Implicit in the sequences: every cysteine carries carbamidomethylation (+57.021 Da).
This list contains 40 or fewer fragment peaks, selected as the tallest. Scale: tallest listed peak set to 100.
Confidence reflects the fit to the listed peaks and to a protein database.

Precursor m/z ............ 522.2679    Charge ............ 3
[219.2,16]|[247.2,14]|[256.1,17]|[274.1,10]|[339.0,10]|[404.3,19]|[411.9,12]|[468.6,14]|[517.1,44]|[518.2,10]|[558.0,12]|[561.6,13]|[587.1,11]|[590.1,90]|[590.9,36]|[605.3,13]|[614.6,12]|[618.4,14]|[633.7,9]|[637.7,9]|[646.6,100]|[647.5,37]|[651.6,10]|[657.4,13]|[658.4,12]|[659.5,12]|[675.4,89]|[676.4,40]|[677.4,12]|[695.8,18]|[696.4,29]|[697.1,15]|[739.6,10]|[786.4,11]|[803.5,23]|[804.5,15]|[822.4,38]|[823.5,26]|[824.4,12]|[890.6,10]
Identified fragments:
- y3+, 404.3
- y7+, 822.4
- y8++, 468.6
- y10++, 561.6
- y11++, 590.1
- y12++, 646.6
- y13++, 695.8
- y14++, 739.6
- b3+, 274.1
- b3-H2O+, 256.1
- y7++ or b9-H2O++, 411.9
Top candidate: SSVLGADLPSSM[Oxidation]KEK (prob. 0.98)
Modified residues: oxidation on M12
Elemental formula: C65H113N17O25S
Precursor mass error: +0.3 ppm
Share of listed intensity explained: 37%
Protein match: Treacle protein (TCOF1, Q13428)
Residues: 110-124
Organism: Homo sapiens
Precursor neutral mass: 1563.782 Da
Residues whose order the peaks leave open: A6-D7, P9-M12, K13-K15

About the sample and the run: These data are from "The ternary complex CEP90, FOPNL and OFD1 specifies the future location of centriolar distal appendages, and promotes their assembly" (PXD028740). The biological source of the sample is Homo sapiens. The sample: strain: HEK293 Flp-In T-REx; material: centrosome-nucleus complexes; extract: streptavidin pull-down (BioID). Digestion: trypsin. Note that the data were acquired on Orbitrap Fusion with CID fragmentation. Low-resolution MS/MS; allow 0.5 m/z on fragment masses.